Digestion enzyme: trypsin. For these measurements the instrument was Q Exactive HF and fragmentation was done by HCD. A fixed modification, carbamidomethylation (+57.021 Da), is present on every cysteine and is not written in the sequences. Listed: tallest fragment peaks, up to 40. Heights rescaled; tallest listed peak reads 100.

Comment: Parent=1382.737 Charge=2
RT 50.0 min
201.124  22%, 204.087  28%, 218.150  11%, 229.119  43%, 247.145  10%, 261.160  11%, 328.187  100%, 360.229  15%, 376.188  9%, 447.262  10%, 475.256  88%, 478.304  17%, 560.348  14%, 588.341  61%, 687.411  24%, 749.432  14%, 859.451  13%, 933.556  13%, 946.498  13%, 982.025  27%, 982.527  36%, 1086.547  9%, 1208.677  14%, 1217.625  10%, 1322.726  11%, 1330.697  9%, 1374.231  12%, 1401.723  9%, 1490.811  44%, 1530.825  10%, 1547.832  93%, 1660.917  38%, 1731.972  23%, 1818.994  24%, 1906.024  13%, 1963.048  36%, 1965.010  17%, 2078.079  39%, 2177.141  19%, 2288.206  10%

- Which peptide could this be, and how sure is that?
  * DIVFLVDGSSALGPANFQAIRDFIAK, near certain, 99%

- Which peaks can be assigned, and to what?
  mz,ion
201.124,a2+
218.150,y2+
229.119,b2+
247.145,int VF
261.160,int FL
328.187,b3+
360.229,int IVF
376.188,int DFI
447.262,a4+
475.256,b4+
478.304,y4+
560.348,a5+
588.341,b5+
687.411,b6+
749.432,y6+
859.451,b8+
933.556,y8+
946.498,b9+
982.025,y19++
982.527,y19++ 13C
1086.547,b11-H2O+
1208.677,y10+
1322.726,y11+
1374.231,p-NH3++
1490.811,y13+
1530.825,y14-NH3+
1547.832,y14+
1660.917,y15+
1731.972,y16+
1818.994,y17+
1906.024,y18+
1963.048,y19+
2078.079,y20+
2177.141,y21+

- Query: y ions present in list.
  y2, y4, y6, y8, y10, y11, y13, y14, y15, y16, y17, y18, y19, y20 and y21.